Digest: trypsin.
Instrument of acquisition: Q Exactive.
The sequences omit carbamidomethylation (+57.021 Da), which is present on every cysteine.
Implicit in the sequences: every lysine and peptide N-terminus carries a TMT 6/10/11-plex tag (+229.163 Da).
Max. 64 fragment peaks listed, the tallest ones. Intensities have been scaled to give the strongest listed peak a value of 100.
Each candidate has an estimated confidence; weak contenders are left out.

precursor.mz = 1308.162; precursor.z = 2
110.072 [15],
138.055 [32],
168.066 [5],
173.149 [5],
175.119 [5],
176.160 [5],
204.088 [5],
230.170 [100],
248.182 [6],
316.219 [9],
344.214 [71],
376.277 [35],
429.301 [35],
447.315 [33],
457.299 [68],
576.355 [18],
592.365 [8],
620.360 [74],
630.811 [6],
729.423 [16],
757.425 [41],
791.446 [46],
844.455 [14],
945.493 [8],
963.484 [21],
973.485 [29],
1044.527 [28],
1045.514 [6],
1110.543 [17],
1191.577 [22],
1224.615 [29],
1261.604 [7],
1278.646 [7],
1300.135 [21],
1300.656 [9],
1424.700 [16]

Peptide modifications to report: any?
Negative.

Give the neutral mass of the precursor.
2614.309 Da, the result of (m/z minus 1.00728) times 2.

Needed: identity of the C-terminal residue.
K = lysine.

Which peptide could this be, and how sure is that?
NLYHSEAFSINFGDSQEAK
Match probability: 0.99
Other possibilities: none close

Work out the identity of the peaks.
y1: 376.277
y2: 447.315
y3: 576.355
y5: 791.446
y7: 963.484
y8: 1110.543
y9: 1224.615
y11: 1424.700
b1: 344.214
b2: 457.299
b3: 620.360
b4: 757.425
b5: 844.455
b6: 973.485
b7: 1044.527
b8: 1191.577
b9: 1278.646
y7-18: 945.493
b9-17: 1261.604
b9-18^2+: 630.811
a1: 316.219
a2: 429.301
a3: 592.365
a4: 729.423
imm H: 110.072
intact tag: 230.170

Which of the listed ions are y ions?
y1, y2, y3, y5, y7, y8, y9 and y11.

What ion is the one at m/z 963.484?
m/z 963.484, ion y7, the last 7 residues (GDSQEAK), charge 1+.

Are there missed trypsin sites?
No, none.